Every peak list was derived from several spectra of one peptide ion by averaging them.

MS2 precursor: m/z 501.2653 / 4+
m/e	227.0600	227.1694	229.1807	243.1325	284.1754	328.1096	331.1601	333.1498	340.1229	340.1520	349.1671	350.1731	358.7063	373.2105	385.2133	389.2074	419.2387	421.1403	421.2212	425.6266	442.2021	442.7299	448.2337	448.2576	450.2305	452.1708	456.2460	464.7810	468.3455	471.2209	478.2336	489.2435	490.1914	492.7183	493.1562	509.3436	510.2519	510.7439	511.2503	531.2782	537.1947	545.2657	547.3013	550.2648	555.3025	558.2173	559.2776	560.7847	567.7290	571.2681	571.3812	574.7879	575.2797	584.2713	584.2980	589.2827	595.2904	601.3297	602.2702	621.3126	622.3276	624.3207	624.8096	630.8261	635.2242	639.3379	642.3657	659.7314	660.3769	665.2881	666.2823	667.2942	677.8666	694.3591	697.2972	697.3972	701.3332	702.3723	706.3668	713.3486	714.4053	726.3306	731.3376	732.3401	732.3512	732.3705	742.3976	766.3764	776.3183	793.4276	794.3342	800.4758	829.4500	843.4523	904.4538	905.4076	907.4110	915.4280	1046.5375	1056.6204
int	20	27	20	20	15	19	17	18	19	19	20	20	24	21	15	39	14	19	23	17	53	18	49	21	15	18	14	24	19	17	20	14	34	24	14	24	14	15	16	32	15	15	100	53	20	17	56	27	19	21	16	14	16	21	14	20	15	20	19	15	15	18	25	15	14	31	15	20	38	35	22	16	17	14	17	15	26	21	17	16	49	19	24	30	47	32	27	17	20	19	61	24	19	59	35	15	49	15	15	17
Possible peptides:
1. VPASFGPVGAVLLEN[Deamidated]EHHK: 0.99
Calculated monoisotopic mass: 2001.0320 Da | Backbone bonds with an ion: 9 of 18
Peak labels: 794.3342 y6, 559.2776 b6, 550.2648 y4, 907.4110 y7, 665.2881 y5, 531.2782 a6, 421.2212 y3, 666.2823 y5 13C, 776.3183 y6-H2O, 333.1498 y5^2+, 624.3207 y11^2+, 667.2942 y5 13C2, 511.2503 y8^2+ 13C, 713.3486 y13-H2O^2+, 284.1754 y2, 510.7439 y8^2+

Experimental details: Source species: Zea mays. MS2 fragmentation method: CID.